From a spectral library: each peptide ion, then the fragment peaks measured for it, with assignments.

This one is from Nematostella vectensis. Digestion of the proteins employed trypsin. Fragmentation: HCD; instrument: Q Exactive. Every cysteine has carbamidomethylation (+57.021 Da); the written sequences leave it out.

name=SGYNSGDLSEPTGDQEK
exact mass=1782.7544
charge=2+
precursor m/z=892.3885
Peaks
774.366 (int. 999) y7, 136.076 (int. 569) imm. Y, 990.439 (int. 389) y9,
1275.572 (int. 209) y12, 1362.608 (int. 184) y13, 903.410 (int. 153) y8,
1103.529 (int. 151) y10, 576.266 (int. 137) y5, 308.125 (int. 132) b3,
278.115 (int. 129) int(YN), 422.168 (int. 97) b4, 756.354 (int. 95) y7-H2O,
202.083 (int. 94) int(NS), 1218.554 (int. 88) y11, 875.478 (int. 87),
225.099 (int. 86), 147.113 (int. 83) y1, 129.103 (int. 80) y1-H2O,
404.216 (int. 78) y3, 885.399 (int. 78) y8-H2O, 374.132 (int. 72) int(NSGD),
377.146 (int. 72), 681.248 (int. 71) b7, 492.174 (int. 67) b5-NH3,
776.357 (int. 64), 338.184 (int. 61), 509.201 (int. 56) b5,
992.427 (int. 56), 677.317 (int. 56) y6, 519.245 (int. 54) y4,
777.313 (int. 53) b8-NH3, 628.260 (int. 48) int(PTGDQE), 664.229 (int. 47) b7-NH3,
1476.657 (int. 44) y14, 474.165 (int. 44), 387.190 (int. 43) y3-NH3,
491.192 (int. 43) b5-H2O, 386.206 (int. 42) y3-H2O, 757.348 (int. 41) y7-NH3,
993.397 (int. 41), 794.336 (int. 40) b8, 884.390 (int. 40),
258.146 (int. 39) y2-H2O, 661.282 (int. 37), 874.470 (int. 37),
663.241 (int. 35) b7-H2O, 130.087 (int. 35) y1-NH3, 1448.696 (int. 35),
464.183 (int. 33), 883.876 (int. 33) precursor-NH3++, 371.158 (int. 32) int(PTGD),
749.316 (int. 32), 470.190 (int. 21), 290.115 (int. 20) b3-H2O,
549.199 (int. 19) b6-NH3, 531.182 (int. 18), 1561.785 (int. 18),
357.105 (int. 18), 187.108 (int. 17), 520.170 (int. 17),
276.156 (int. 17) y2, 557.225 (int. 17), 975.372 (int. 17),
1258.549 (int. 17) y12-NH3, 766.342 (int. 16) a8, 405.142 (int. 16) b4-NH3,
820.399 (int. 16), 332.127 (int. 16), 645.231 (int. 16),
356.119 (int. 15), 646.210 (int. 15), 404.163 (int. 15) b4-H2O,
819.409 (int. 15), 1010.415 (int. 15) b10, 136.068 (int. 14),
1257.542 (int. 14), 1344.599 (int. 14) y13-H2O, 335.139 (int. 14) int(GYN),
446.165 (int. 14), 618.224 (int. 14), 394.174 (int. 14) a4,
487.218 (int. 14) y9-NH3++, 226.120 (int. 14), 874.875 (int. 14),
498.216 (int. 13), 260.089 (int. 13) int(SGD), 1377.663 (int. 13),
1478.633 (int. 13), 174.088 (int. 13) int(NS-CO), 746.386 (int. 13),
647.329 (int. 13), 863.362 (int. 13) b9-H2O, 365.150 (int. 12) int(YNS),
537.196 (int. 12), 193.098 (int. 12) int(GY-CO), 972.433 (int. 12) y9-H2O,
871.387 (int. 12), 308.157 (int. 12), 145.062 (int. 12) b2,
221.093 (int. 12) int(GY)
END
Confidence: 0.99

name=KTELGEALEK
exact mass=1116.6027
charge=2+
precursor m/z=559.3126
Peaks
84.082 (int. 999) imm. K-NH3, 129.103 (int. 983) y1-H2O, 989.517 (int. 315) y9,
147.114 (int. 187) y1, 646.340 (int. 182) y6, 888.471 (int. 175) y8,
86.097 (int. 160) imm. L/I, 550.796 (int. 157) precursor-NH3++, 759.424 (int. 130) y7,
130.087 (int. 115) y1-NH3, 101.108 (int. 110) a1, 276.156 (int. 106) y2,
258.146 (int. 89) y2-H2O, 971.497 (int. 88) b9, 757.380 (int. 85),
102.056 (int. 75) imm. E, 842.452 (int. 71) b8, 550.302 (int. 70) precursor-H2O++,
185.130 (int. 69) int(AL), 729.372 (int. 69) b7, 213.125 (int. 68) b2-NH3,
84.045 (int. 63) imm. E-H2O, 672.331 (int. 36), 97.726 (int. 34),
230.150 (int. 29) b2, 110.072 (int. 29), 136.076 (int. 29),
258.113 (int. 27), 541.796 (int. 26), 226.121 (int. 23),
460.275 (int. 23) y4, 444.282 (int. 22), 870.447 (int. 22) y8-H2O,
601.277 (int. 22), 1099.895 (int. 22), 999.495 (int. 22),
175.120 (int. 22), 240.135 (int. 22), 151.087 (int. 19),
109.947 (int. 18), 195.113 (int. 18), 84.657 (int. 17),
102.093 (int. 16), 145.061 (int. 16), 143.068 (int. 15)
END
Confidence: 0.99

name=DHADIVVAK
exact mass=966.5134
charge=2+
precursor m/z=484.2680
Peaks
86.097 (int. 999) imm. L/I, 129.103 (int. 646) y1-H2O, 253.094 (int. 634) b2,
72.082 (int. 591) imm. V, 70.066 (int. 552), 110.072 (int. 529) imm. H,
84.081 (int. 515) imm. K-NH3, 147.113 (int. 433) y1, 120.081 (int. 386),
602.289 (int. 360), 218.150 (int. 282) y2, 130.087 (int. 262) y1-NH3,
136.076 (int. 253), 466.201 (int. 232), 175.120 (int. 196),
552.239 (int. 192) b5, 715.436 (int. 178) y7, 84.045 (int. 175),
439.157 (int. 161) b4, 219.150 (int. 159), 720.349 (int. 159),
651.309 (int. 154) b6, 448.193 (int. 152), 97.725 (int. 144),
236.067 (int. 143), 225.098 (int. 136) a2, 156.077 (int. 129),
738.336 (int. 129), 101.071 (int. 114), 88.040 (int. 83) a1,
133.043 (int. 80), 426.754 (int. 78) y8++, 158.093 (int. 78),
74.061 (int. 77), 157.134 (int. 76), 301.650 (int. 75),
102.055 (int. 73), 326.148 (int. 66), 226.119 (int. 65),
324.130 (int. 64) b3, 317.217 (int. 61) y3, 456.219 (int. 61),
235.083 (int. 54) b2-H2O, 644.392 (int. 52) y6, 159.077 (int. 51),
300.156 (int. 50) int(ADI), 337.157 (int. 44), 131.118 (int. 42),
201.123 (int. 42) y2-NH3, 200.139 (int. 42) y2-H2O, 209.103 (int. 42) int(HA),
314.156 (int. 41), 87.056 (int. 40), 141.066 (int. 40),
399.226 (int. 40) int(ADIV), 164.343 (int. 38), 354.554 (int. 37),
171.077 (int. 36), 279.167 (int. 35), 69.071 (int. 35),
185.129 (int. 35), 85.956 (int. 33), 117.538 (int. 33),
90.923 (int. 32), 67.207 (int. 32), 103.590 (int. 31),
90.637 (int. 29)
END
Confidence: 0.99

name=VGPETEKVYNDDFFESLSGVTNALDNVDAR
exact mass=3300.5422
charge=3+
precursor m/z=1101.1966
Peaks
1088.539 (int. 999) y10, 1331.658 (int. 706) y13, 246.157 (int. 605) y2,
1244.630 (int. 566) y12, 987.487 (int. 531) y9, 689.324 (int. 512) y6,
802.409 (int. 395) y7, 361.185 (int. 368) y3, 574.298 (int. 346) y5,
873.447 (int. 339) y8, 840.450 (int. 212) b8, 920.909 (int. 202) b16-NH3++,
1187.607 (int. 198) y11, 346.141 (int. 187) int(FES-H2O), 277.120 (int. 135) int(FE),
1445.742 (int. 133) y14 iso1, 1227.598 (int. 129) y12-NH3, 1494.682 (int. 124) b13,
1003.512 (int. 122) b9, 1334.686 (int. 119), 1424.695 (int. 118),
674.307 (int. 117) b12++, 747.842 (int. 117) b13++, 1531.776 (int. 115) y15,
364.152 (int. 112) int(FES), 741.380 (int. 108) b7, 920.410 (int. 106) b16-H2O++,
613.284 (int. 104) b6, 1311.609 (int. 102), 929.418 (int. 99) b16++,
1641.744 (int. 99) b14, 628.341 (int. 98), 1347.621 (int. 98) b12,
227.102 (int. 96) int(PE), 1071.507 (int. 90) y10-NH3, 460.253 (int. 90) y4,
1444.734 (int. 90) y14, 284.124 (int. 56) int(GPE), 1770.792 (int. 55) b15,
885.899 (int. 51) b15++, 1334.198 (int. 50), 300.156 (int. 48) int(ALD),
1425.676 (int. 48), 1315.633 (int. 47), 383.193 (int. 46) b4,
1314.645 (int. 46) y13-NH3, 1004.502 (int. 45), 642.313 (int. 43),
1018.517 (int. 42), 1224.565 (int. 42), 1313.649 (int. 41) y13-H2O,
1232.595 (int. 41) b11, 278.116 (int. 41) int(YN), 249.124 (int. 41) int(FE-CO),
310.140 (int. 39), 1168.552 (int. 39), 1207.577 (int. 38),
355.198 (int. 38) a4, 243.135 (int. 38), 459.223 (int. 38),
287.136 (int. 37) int(TNA), 230.077 (int. 37) int(ND), 1426.754 (int. 36),
329.148 (int. 36) int(DNV), 822.444 (int. 36) b8-H2O, 371.195 (int. 36) b7++,
541.298 (int. 35), 904.430 (int. 35), 1049.498 (int. 35),
1660.796 (int. 35), 723.369 (int. 35) b7-H2O, 807.382 (int. 35),
821.874 (int. 35), 508.166 (int. 34) int(YNDD), 1857.859 (int. 34),
1233.579 (int. 34), 1118.568 (int. 34), 734.363 (int. 34),
842.435 (int. 34), 229.155 (int. 34), 976.955 (int. 33) b17-H2O++,
1251.085 (int. 32), 965.455 (int. 32), 985.983 (int. 32),
1030.477 (int. 32), 971.450 (int. 31), 1054.527 (int. 31),
655.247 (int. 31), 729.344 (int. 31), 544.769 (int. 30) y10++,
263.139 (int. 30) int(VY), 514.219 (int. 30), 927.487 (int. 30),
759.366 (int. 30), 611.318 (int. 30), 735.347 (int. 29),
1310.645 (int. 29), 244.131 (int. 28) int(SGV), 414.200 (int. 28) int(NALD),
345.178 (int. 28) int(SLSG)
END
Confidence: 0.99

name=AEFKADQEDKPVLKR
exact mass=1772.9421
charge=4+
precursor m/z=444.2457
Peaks
129.103 (int. 999), 173.093 (int. 366) a2, 612.421 (int. 347) y5,
175.120 (int. 262) y1, 359.241 (int. 245), 649.858 (int. 233) y11++,
246.157 (int. 204), 609.293 (int. 157), 544.771 (int. 140),
201.088 (int. 137) b2, 155.082 (int. 126), 525.631 (int. 125) y13+++ iso1,
643.390 (int. 125), 572.354 (int. 117), 306.714 (int. 115) y5++,
458.310 (int. 106), 226.083 (int. 101), 525.297 (int. 101) y13+++,
587.798 (int. 95), 215.140 (int. 86), 359.029 (int. 80),
548.313 (int. 78) y9-NH3++, 562.310 (int. 77), 416.300 (int. 69) y3,
370.762 (int. 68) y6++, 244.094 (int. 67), 226.119 (int. 67),
276.171 (int. 65), 136.076 (int. 62), 510.231 (int. 53),
297.121 (int. 53), 186.124 (int. 52), 186.089 (int. 52),
157.098 (int. 50), 614.341 (int. 49) y10++, 713.909 (int. 48) y12++,
349.117 (int. 48), 147.113 (int. 46), 169.134 (int. 44),
303.214 (int. 44) y2, 803.406 (int. 42), 476.273 (int. 41) y12+++,
310.177 (int. 40), 515.368 (int. 40) y4, 158.093 (int. 40) y1-NH3,
600.290 (int. 40), 768.400 (int. 38), 197.129 (int. 37),
483.790 (int. 37) y8-H2O++, 252.099 (int. 36), 608.292 (int. 35),
411.164 (int. 35), 415.730 (int. 34), 834.367 (int. 34),
288.204 (int. 33), 269.125 (int. 33), 462.238 (int. 33) int(FKAD),
199.072 (int. 33), 244.130 (int. 33), 465.212 (int. 33),
573.267 (int. 32), 130.087 (int. 32), 740.518 (int. 31) y6,
181.061 (int. 31), 216.099 (int. 30), 272.173 (int. 30),
127.087 (int. 30), 428.276 (int. 29) y7++, 544.251 (int. 29),
249.124 (int. 29), 641.347 (int. 28) y11-NH3++, 470.599 (int. 27),
440.486 (int. 27), 231.114 (int. 27), 535.763 (int. 27),
243.135 (int. 27), 143.118 (int. 26), 366.142 (int. 26),
480.251 (int. 26), 301.131 (int. 26), 171.114 (int. 25),
279.134 (int. 25), 448.183 (int. 24), 187.072 (int. 23),
458.245 (int. 22) b4-H2O, 945.405 (int. 22), 530.290 (int. 21),
468.301 (int. 18), 595.396 (int. 14) y5-NH3, 579.769 (int. 14),
557.323 (int. 14), 530.784 (int. 13), 559.201 (int. 13),
209.057 (int. 13), 369.226 (int. 13), 227.067 (int. 13),
626.362 (int. 13), 246.182 (int. 13), 556.827 (int. 13) y9++,
471.269 (int. 13)
END
Confidence: 0.99

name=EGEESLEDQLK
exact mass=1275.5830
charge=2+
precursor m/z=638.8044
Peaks
361.196 (int. 999), 379.207 (int. 666), 360.193 (int. 637),
129.103 (int. 625) y1-H2O, 460.266 (int. 579), 201.124 (int. 540),
136.076 (int. 519), 832.443 (int. 496) y7, 632.326 (int. 477) y5,
102.056 (int. 469) a1, 277.155 (int. 429), 173.129 (int. 403),
745.412 (int. 400) y6, 378.203 (int. 379), 147.113 (int. 370) y1,
503.285 (int. 319) y4, 161.092 (int. 302), 331.143 (int. 284),
249.161 (int. 282), 241.083 (int. 279), 531.302 (int. 277),
298.105 (int. 273) b3-H2O, 432.270 (int. 257), 130.051 (int. 250),
169.061 (int. 234) b2-H2O, 171.113 (int. 225), 272.161 (int. 219),
260.107 (int. 216), 409.135 (int. 210), 961.484 (int. 185) y8,
187.072 (int. 184) b2, 232.113 (int. 172), 459.261 (int. 151),
130.087 (int. 141) y1-NH3, 270.109 (int. 141), 402.181 (int. 128),
432.226 (int. 123), 549.310 (int. 118), 448.265 (int. 117),
496.168 (int. 116), 101.072 (int. 116) imm. Q, 259.093 (int. 115),
335.180 (int. 114), 943.468 (int. 113) y8-H2O, 386.248 (int. 111),
947.480 (int. 111), 235.108 (int. 110), 260.197 (int. 110) y2,
450.283 (int. 110), 215.139 (int. 109), 120.081 (int. 109),
97.725 (int. 107), 104.054 (int. 105), 478.274 (int. 105),
388.257 (int. 103) y3, 508.198 (int. 102), 133.044 (int. 102),
216.136 (int. 102), 876.453 (int. 99), 316.115 (int. 97) b3,
521.316 (int. 88), 110.072 (int. 59), 159.077 (int. 59) a2,
614.312 (int. 57) y5-H2O, 349.194 (int. 56), 169.097 (int. 56),
514.179 (int. 56) b5-H2O, 334.180 (int. 54), 227.175 (int. 53),
218.151 (int. 53), 381.140 (int. 51), 232.076 (int. 51),
311.171 (int. 51), 344.202 (int. 50), 458.223 (int. 49),
261.163 (int. 48), 244.130 (int. 48), 185.129 (int. 48),
297.200 (int. 48), 310.104 (int. 48), 237.124 (int. 47),
435.223 (int. 47), 260.161 (int. 47), 247.113 (int. 47),
560.793 (int. 46), 385.246 (int. 46), 143.118 (int. 45),
371.229 (int. 45) y3-NH3, 231.098 (int. 44), 244.095 (int. 44),
242.150 (int. 43), 254.150 (int. 43), 382.209 (int. 42),
155.118 (int. 42), 197.128 (int. 41), 427.146 (int. 41) b4-H2O,
895.521 (int. 40), 141.103 (int. 39), 609.248 (int. 38),
478.160 (int. 37)
END
Confidence: 0.99